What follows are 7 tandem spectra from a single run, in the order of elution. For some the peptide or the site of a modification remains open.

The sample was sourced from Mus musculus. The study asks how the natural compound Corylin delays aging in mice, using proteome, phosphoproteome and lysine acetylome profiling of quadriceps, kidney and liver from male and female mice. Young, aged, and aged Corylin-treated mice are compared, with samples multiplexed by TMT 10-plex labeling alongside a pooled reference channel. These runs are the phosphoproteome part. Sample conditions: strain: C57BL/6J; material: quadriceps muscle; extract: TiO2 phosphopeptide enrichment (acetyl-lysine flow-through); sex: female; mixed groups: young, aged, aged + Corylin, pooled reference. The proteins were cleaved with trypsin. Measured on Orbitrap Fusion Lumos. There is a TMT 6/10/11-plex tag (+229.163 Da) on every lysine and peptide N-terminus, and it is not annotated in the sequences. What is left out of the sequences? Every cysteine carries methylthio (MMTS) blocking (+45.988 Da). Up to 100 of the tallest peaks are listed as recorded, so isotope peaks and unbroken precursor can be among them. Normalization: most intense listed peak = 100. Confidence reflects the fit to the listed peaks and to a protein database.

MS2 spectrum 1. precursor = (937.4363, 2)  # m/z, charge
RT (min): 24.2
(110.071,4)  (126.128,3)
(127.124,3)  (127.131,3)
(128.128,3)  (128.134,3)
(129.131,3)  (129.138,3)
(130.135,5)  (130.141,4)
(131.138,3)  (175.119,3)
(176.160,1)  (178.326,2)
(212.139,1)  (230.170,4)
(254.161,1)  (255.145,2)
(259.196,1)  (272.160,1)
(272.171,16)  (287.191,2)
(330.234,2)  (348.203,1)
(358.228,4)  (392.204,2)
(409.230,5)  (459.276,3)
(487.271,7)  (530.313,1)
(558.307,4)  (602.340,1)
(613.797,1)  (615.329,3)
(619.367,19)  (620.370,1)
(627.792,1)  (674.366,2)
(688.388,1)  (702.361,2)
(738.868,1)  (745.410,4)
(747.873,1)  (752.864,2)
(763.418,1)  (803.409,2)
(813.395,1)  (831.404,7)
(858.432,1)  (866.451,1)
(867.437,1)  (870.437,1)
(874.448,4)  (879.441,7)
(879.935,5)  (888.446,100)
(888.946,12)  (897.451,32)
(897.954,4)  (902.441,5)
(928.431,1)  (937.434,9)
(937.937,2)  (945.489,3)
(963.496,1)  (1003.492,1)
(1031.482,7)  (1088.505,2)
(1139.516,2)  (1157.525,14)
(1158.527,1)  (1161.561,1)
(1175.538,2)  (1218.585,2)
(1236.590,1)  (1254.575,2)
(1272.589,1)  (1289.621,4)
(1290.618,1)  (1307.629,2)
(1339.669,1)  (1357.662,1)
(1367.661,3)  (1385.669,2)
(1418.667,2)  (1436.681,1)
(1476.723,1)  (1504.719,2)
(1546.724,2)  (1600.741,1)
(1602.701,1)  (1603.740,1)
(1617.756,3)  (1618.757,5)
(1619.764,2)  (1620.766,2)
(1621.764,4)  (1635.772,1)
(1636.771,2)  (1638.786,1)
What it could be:
1) GAEAGS(ph)Q(deam)AEGSPLHPR: 90%
Mods: phosphorylation on S6 and deamidation on Q7 | Precursor error: +0.6 ppm | Cleavages seen: 11 of 15 | Protein: Zinc finger protein castor homolog 1 (Casz1, Q9CWL2)
Marked peaks: Imm-H at 110.071; reporter at 126.128; reporter at 127.124; reporter at 127.131; reporter at 128.128; reporter at 128.134; reporter at 129.131; reporter at 129.138; reporter at 130.135; reporter at 130.141; reporter at 131.138; y1 at 175.119; intact tag at 230.170; y2-H2O at 254.161; y2-NH3 at 255.145; a1 at 259.196; y2 at 272.171; b1 at 287.191; a2 at 330.234; int(PLH) at 348.203; b2 at 358.228; y3-NH3 at 392.204; y3 at 409.230; a3 at 459.276; b3 at 487.271; a4 at 530.313; b4 at 558.307; y5-NH3 at 602.340; b5 at 615.329; y5 at 619.367; y5 iso1 at 620.370; y6-H2O at 688.388; y7-H2O at 745.410; b14-H3PO4 2+ at 752.864; y7 at 763.418; b7-H3PO4 at 813.395; y8-H2O at 874.448; parent-H3PO4 2+ at 888.446; parent-H3PO4 2+ iso1 at 888.946; parent-H2O 2+ at 928.431; parent 2+ at 937.434; parent 2+ iso1 at 937.937; y9-H2O at 945.489; y9 at 963.496; b11-H3PO4 at 1157.525; b11-H3PO4 iso1 at 1158.527; y11-H3PO4 at 1161.561; y12-H3PO4 at 1218.585; b12-H3PO4 at 1254.575; y13-H3PO4 at 1289.621; y13-H3PO4 iso1 at 1290.618; b13-H3PO4 at 1367.661; y14-H3PO4 at 1418.667; b14-H3PO4 at 1504.719; b14 at 1602.701

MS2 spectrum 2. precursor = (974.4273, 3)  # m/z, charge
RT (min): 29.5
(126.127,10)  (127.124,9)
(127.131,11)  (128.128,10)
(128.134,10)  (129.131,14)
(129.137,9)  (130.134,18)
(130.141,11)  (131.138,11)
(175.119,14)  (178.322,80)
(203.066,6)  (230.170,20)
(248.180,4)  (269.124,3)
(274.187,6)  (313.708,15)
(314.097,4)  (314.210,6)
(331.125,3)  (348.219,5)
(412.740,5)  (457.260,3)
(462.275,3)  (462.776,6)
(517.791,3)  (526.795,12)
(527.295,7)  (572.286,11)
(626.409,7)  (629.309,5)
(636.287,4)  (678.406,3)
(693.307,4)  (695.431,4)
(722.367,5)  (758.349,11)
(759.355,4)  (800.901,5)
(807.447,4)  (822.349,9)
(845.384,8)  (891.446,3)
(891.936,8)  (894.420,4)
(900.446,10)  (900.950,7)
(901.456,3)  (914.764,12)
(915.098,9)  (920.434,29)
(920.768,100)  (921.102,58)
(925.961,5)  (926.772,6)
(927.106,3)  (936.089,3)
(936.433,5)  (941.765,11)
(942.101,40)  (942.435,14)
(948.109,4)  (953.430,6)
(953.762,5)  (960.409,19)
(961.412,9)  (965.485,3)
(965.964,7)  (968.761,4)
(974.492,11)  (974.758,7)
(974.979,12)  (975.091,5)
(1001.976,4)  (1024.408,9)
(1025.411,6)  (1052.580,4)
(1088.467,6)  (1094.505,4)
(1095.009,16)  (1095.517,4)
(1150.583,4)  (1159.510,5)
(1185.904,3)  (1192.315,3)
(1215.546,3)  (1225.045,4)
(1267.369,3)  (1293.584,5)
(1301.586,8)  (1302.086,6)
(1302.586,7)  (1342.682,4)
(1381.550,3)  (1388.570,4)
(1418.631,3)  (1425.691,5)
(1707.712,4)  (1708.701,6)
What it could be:
1) M(ox)GSDGESDQASAT(ph)SSDEVQ(deam)SPVRVR: 50%
2) M(ox)GSDGESDQASATSSDEVQS(ph)PVRVR selected as M+1: 30%
3) M(ox)GSDGESDQ(deam)ASAT(ph)SSDEVQSPVRVR: 5%
4) something else: 15%
Protein: Cyclin-dependent kinase 16 (Cdk16, Q04735)
Marked peaks (top candidate): reporter at 126.127; reporter at 127.124; reporter at 127.131; reporter at 128.128; reporter at 128.134; reporter at 129.131; reporter at 129.137; reporter at 130.134; reporter at 130.141; reporter at 131.138; y1 at 175.119; intact tag at 230.170; y2 at 274.187; y5 2+ at 313.708; y5 2+ iso1 at 314.210; int(SDQ) at 331.125; y6-H2O 2+ at 348.219; y7-H2O 2+ at 412.740; b3-CH4SO at 457.260; y8-H2O 2+ at 462.275; y9-H2O 2+ at 526.795; y9-H2O 2+ iso1 at 527.295; b4-CH4SO at 572.286; y5 at 626.409; b5-CH4SO at 629.309; b4 at 636.287; b5 at 693.307; y6-H2O at 695.431; b6-CH4SO at 758.349; b6-CH4SO iso1 at 759.355; y15-H3PO4 2+ at 800.901; b6 at 822.349; b7-CH4SO at 845.384; y17-H3PO4 2+ at 900.446; y17-H3PO4 2+ iso1 at 900.950; y17-H3PO4 2+ iso2 at 901.456; parent-H3PO4 3+ at 941.765; b8-CH4SO at 960.409; b8-CH4SO iso1 at 961.412; b8 at 1024.408; b8 iso1 at 1025.411; y9-H2O at 1052.580; b9-CH4SO at 1088.467; y21-H3PO4 2+ at 1094.505; b10-CH4SO at 1159.510

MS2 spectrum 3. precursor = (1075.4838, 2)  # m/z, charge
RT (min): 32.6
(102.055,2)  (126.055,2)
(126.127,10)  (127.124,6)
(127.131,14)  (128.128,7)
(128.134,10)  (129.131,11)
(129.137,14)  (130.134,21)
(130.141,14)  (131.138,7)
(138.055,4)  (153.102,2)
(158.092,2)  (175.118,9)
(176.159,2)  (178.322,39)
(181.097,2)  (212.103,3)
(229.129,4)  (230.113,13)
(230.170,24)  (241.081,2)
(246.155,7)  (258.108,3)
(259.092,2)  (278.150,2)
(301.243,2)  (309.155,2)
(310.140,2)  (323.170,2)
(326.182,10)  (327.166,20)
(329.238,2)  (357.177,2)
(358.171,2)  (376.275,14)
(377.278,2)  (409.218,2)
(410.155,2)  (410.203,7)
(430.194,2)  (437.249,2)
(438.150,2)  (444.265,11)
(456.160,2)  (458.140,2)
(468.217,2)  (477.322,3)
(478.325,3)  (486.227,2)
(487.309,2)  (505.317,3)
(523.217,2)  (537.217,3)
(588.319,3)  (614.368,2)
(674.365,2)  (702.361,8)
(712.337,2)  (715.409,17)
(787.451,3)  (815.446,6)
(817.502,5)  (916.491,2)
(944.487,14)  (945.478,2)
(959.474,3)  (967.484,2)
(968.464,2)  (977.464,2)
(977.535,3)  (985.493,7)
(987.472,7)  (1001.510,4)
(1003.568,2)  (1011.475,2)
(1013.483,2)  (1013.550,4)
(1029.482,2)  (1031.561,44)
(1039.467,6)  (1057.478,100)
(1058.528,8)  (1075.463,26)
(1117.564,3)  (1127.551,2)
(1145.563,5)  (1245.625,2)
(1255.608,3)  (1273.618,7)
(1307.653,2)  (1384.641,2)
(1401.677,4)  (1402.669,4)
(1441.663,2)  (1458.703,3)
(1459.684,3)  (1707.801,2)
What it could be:
1) VDGSNLEGGSQQGPST(ph)PPN: 90%
2) VDGSNLEGGSQQGPS(ph)TPPN: 10%
Mods: phosphorylation on T16 | Precursor error: +0.1 ppm | Cleavages seen: 14 of 18 | Protein: Myozenin-2 (Myoz2, Q9JJW5)
Marked peaks (top candidate): Imm-E at 102.055; reporter at 126.127; reporter at 127.124; reporter at 127.131; reporter at 128.128; reporter at 128.134; reporter at 129.131; reporter at 129.137; reporter at 130.134; reporter at 130.141; reporter at 131.138; y2-H2O at 212.103; y2 at 230.113; intact tag at 230.170; a1 at 301.243; y3-H2O at 309.155; y3-NH3 at 310.140; y3 at 327.166; b1 at 329.238; int(NLE) at 357.177; y4-H3PO4 at 410.203; b2 at 444.265; b4 at 588.319; a5 at 674.365; b5 at 702.361; a6 at 787.451; b6 at 815.446; a7 at 916.491; b7 at 944.487; b8 at 1001.510; b9 at 1058.528; a10 at 1117.564; b10-H2O at 1127.551; b10 at 1145.563; a11 at 1245.625; b11-H2O at 1255.608; b11 at 1273.618; b12-NH3 at 1384.641; b12 at 1401.677; b12 iso1 at 1402.669; b13-NH3 at 1441.663; b13 at 1458.703

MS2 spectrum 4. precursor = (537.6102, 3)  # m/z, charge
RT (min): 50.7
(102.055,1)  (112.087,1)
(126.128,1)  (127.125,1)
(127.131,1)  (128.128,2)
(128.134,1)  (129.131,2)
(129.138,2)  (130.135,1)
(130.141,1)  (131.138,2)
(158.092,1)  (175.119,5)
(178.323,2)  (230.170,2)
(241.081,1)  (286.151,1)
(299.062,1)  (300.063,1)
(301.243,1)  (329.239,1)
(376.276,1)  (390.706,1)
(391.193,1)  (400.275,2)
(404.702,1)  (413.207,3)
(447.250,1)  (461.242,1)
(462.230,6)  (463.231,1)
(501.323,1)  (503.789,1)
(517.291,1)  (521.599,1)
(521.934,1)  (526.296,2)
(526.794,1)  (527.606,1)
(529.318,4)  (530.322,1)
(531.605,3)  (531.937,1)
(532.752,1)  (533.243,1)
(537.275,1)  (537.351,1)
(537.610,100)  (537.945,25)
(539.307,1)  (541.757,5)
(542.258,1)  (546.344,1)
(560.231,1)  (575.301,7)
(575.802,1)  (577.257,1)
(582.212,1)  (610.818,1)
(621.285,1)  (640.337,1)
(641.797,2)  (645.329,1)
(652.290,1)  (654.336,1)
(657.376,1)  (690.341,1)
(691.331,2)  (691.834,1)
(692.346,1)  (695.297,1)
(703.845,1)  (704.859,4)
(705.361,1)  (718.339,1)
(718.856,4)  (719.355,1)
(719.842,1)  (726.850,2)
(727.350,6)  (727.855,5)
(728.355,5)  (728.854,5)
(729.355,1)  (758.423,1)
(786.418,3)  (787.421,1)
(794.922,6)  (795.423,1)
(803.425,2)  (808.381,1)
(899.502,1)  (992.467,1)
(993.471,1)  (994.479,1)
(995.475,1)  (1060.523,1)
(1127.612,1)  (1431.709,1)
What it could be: not identified

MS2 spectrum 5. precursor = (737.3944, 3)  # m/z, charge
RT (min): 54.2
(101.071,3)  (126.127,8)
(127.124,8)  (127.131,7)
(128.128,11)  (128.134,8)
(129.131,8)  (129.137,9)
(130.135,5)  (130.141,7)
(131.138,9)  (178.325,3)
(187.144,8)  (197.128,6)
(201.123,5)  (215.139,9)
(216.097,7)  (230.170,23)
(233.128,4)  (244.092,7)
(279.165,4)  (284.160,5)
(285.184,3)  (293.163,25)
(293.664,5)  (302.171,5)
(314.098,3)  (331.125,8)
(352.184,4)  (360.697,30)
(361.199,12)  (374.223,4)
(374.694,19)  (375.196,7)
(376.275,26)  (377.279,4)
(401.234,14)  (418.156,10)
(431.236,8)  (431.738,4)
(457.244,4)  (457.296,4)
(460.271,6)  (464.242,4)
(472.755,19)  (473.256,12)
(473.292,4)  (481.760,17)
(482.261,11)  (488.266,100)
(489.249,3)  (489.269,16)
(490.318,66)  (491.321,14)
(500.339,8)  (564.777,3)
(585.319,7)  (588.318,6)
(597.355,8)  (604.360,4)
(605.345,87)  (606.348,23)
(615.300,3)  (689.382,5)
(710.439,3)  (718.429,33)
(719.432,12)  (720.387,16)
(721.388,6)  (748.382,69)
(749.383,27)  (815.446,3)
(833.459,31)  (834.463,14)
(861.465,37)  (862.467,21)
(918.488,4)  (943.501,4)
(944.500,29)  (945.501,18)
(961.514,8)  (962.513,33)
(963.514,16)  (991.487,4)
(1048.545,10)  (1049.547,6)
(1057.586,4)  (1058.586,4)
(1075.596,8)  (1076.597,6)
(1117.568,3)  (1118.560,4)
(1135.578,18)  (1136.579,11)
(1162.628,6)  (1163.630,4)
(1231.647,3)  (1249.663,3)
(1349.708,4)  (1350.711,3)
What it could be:
1) SGNPYITLSSQDIN(deam)NK: 99%
Mods: deamidation on N14 | Precursor error: -0.8 ppm | Cleavages seen: 14 of 15 | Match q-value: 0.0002 | Protein: Alpha-actinin-3 (Actn3, O88990)
Marked peaks: Imm-Q at 101.071; reporter at 126.127; reporter at 127.124; reporter at 127.131; reporter at 128.128; reporter at 128.134; reporter at 129.131; reporter at 129.137; reporter at 130.135; reporter at 130.141; reporter at 131.138; int(IT-CO) at 187.144; int(IT-H2O) at 197.128; int(LS) at 201.123; int(IT) at 215.139; int(SQ) at 216.097; intact tag at 230.170; int(QD) at 244.092; int(TLS-H2O) at 284.160; int(TLS) at 302.171; int(SQD) at 331.125; b2 at 374.223; y1 at 376.275; y1 iso1 at 377.279; int(SSQD) at 418.156; a3 at 460.271; y2-NH3 at 473.292; b3 at 488.266; b3 iso1 at 489.269; y2 at 490.318; y2 iso1 at 491.321; b4 at 585.319; y3-NH3 at 588.318; y3 at 605.345; y3 iso1 at 606.348; y4 at 718.429; y4 iso1 at 719.432; a5 at 720.387; a5 iso1 at 721.388; b5 at 748.382; b5 iso1 at 749.383; y5-H2O at 815.446; y5 at 833.459; y5 iso1 at 834.463; b6 at 861.465; b6 iso1 at 862.467; y6-H2O at 943.501; b7-H2O at 944.500; b7-H2O iso1 at 945.501; y6 at 961.514; b7 at 962.513; b7 iso1 at 963.514; y7 at 1048.545; y7 iso1 at 1049.547; b8-H2O at 1057.586; b8-H2O iso1 at 1058.586; b8 at 1075.596; b8 iso1 at 1076.597; y8-H2O at 1117.568; y8-NH3 at 1118.560; y8 at 1135.578; y8 iso1 at 1136.579; b9 at 1162.628; b9 iso1 at 1163.630; b10-H2O at 1231.647; b10 at 1249.663; y10 at 1349.708; y10 iso1 at 1350.711

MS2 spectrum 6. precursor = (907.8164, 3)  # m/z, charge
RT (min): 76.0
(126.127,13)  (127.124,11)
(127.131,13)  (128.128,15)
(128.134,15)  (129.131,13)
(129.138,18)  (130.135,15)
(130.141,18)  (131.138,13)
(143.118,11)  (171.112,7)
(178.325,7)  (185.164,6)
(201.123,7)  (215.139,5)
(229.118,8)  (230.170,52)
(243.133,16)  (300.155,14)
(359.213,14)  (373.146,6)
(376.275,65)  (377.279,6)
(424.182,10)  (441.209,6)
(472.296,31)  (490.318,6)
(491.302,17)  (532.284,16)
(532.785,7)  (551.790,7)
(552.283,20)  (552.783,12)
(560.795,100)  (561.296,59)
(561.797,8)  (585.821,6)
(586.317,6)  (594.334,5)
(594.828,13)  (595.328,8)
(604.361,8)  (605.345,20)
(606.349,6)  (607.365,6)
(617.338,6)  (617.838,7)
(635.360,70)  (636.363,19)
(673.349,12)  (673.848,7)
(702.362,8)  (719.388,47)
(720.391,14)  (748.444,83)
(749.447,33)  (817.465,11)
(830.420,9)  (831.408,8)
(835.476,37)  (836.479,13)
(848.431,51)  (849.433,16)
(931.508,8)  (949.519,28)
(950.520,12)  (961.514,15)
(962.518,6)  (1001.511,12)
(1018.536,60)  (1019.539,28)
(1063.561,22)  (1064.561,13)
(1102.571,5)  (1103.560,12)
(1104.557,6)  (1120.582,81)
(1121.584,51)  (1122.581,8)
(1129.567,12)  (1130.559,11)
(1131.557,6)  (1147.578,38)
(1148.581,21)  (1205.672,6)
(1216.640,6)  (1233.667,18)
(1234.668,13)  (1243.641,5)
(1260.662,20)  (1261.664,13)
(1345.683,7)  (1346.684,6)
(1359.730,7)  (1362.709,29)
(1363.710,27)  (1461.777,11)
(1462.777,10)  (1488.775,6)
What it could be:
1) ELYLSNNGIEVIEGLENNN(deam)K: 90%
2) ELYLSNNGIEVIEGLENN(deam)NK: 5%
Mods: deamidation on N19 | Precursor error: -0.0 ppm | Cleavages seen: 19 of 19 | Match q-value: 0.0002 | Protein: Protein phosphatase 1 regulatory subunit 7 (Ppp1r7, Q3UM45)
Marked peaks (top candidate): reporter at 126.127; reporter at 127.124; reporter at 127.131; reporter at 128.128; reporter at 128.134; reporter at 129.131; reporter at 129.138; reporter at 130.135; reporter at 130.141; reporter at 131.138; int(GI-CO) at 143.118; int(GI) at 171.112; int(LS) at 201.123; int(IE-CO) at 215.139; int(EV) at 229.118; intact tag at 230.170; int(IE) at 243.133; int(GIE) at 300.155; b1 at 359.213; int(SNNG) at 373.146; y1 at 376.275; y1 iso1 at 377.279; b2 at 472.296; y2 at 491.302; y3 at 605.345; y3 iso1 at 606.349; a3 at 607.365; b3 at 635.360; b3 iso1 at 636.363; y4-NH3 at 702.362; y4 at 719.388; y4 iso1 at 720.391; b4 at 748.444; b4 iso1 at 749.447; b5-H2O at 817.465; y5-H2O at 830.420; y5-NH3 at 831.408; b5 at 835.476; b5 iso1 at 836.479; y5 at 848.431; y5 iso1 at 849.433; b6-H2O at 931.508; b6 at 949.519; b6 iso1 at 950.520; y6 at 961.514; y6 iso1 at 962.518; y7-NH3 at 1001.511; y7 at 1018.536; y7 iso1 at 1019.539; b7 at 1063.561; b7 iso1 at 1064.561; b8-H2O at 1102.571; b8-NH3 at 1103.560; b8-NH3 iso1 at 1104.557; b8 at 1120.582; b8 iso1 at 1121.584; b8 iso2 at 1122.581; y8-H2O at 1129.567; y8 at 1147.578; y8 iso1 at 1148.581; a9 at 1205.672; b9-NH3 at 1216.640; b9 at 1233.667; b9 iso1 at 1234.668; y9-NH3 at 1243.641; y9 at 1260.662; y9 iso1 at 1261.664; b10-NH3 at 1345.683; b10-NH3 iso1 at 1346.684; y10 at 1359.730; b10 at 1362.709; b10 iso1 at 1363.710; b11 at 1461.777; b11 iso1 at 1462.777; y11 at 1488.775

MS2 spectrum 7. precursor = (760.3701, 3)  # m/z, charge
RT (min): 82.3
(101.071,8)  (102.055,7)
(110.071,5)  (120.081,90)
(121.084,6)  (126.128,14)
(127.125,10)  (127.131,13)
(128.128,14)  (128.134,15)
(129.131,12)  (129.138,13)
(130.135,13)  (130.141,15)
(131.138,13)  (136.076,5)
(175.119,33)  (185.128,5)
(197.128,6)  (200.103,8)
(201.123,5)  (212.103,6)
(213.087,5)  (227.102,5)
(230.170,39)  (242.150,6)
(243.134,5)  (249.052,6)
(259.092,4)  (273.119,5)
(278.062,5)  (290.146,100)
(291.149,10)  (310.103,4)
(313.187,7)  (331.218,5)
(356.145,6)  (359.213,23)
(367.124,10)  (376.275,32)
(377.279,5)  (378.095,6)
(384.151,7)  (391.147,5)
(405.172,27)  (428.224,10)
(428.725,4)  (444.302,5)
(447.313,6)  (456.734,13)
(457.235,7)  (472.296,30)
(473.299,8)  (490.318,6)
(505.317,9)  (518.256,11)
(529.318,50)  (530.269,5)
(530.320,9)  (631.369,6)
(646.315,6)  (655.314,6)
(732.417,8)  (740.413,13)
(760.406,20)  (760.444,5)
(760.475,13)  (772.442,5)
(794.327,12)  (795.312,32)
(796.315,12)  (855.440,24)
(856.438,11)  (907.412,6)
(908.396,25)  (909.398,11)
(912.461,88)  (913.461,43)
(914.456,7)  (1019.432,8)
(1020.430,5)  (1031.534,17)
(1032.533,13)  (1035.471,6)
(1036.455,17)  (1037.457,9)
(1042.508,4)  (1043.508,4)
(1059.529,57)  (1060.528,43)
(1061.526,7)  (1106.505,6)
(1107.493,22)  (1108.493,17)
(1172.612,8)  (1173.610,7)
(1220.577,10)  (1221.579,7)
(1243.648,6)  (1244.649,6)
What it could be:
1) EIGPNDGFLAQLCQLN(deam)DR: 99%
Mods: deamidation on N16 | Precursor error: -1.8 ppm | Cleavages seen: 16 of 17 | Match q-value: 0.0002 | Protein: Dual specificity protein phosphatase 3 (Dusp3, Q9D7X3)
Marked peaks: Imm-Q at 101.071; Imm-E at 102.055; Imm-F at 120.081; Imm-F iso1 at 121.084; reporter at 126.128; reporter at 127.125; reporter at 127.131; reporter at 128.128; reporter at 128.134; reporter at 129.131; reporter at 129.138; reporter at 130.135; reporter at 130.141; reporter at 131.138; y1 at 175.119; int(LA) at 185.128; int(AQ) at 200.103; int(PN) at 212.103; intact tag at 230.170; int(QL) at 242.150; y2-NH3 at 273.119; int(CQ) at 278.062; y2 at 290.146; y2 iso1 at 291.149; int(LAQ) at 313.187; a1 at 331.218; b1 at 359.213; int(GPND) at 384.151; int(QLC) at 391.147; y3 at 405.172; a2 at 444.302; b2 at 472.296; b2 iso1 at 473.299; y4 at 518.256; b3 at 529.318; b3 iso1 at 530.320; y5 at 646.315; b5 at 740.413; y6 at 795.312; y6 iso1 at 796.315; b6 at 855.440; b6 iso1 at 856.438; y7 at 908.396; y7 iso1 at 909.398; b7 at 912.461; b7 iso1 at 913.461; b7 iso2 at 914.456; y8-NH3 at 1019.432; y8-NH3 iso1 at 1020.430; a8 at 1031.534; a8 iso1 at 1032.533; y8 at 1036.455; y8 iso1 at 1037.457; b8-NH3 at 1042.508; b8-NH3 iso1 at 1043.508; b8 at 1059.529; b8 iso1 at 1060.528; b8 iso2 at 1061.526; y9 at 1107.493; y9 iso1 at 1108.493; b9 at 1172.612; b9 iso1 at 1173.610; y10 at 1220.577; y10 iso1 at 1221.579; b10 at 1243.648; b10 iso1 at 1244.649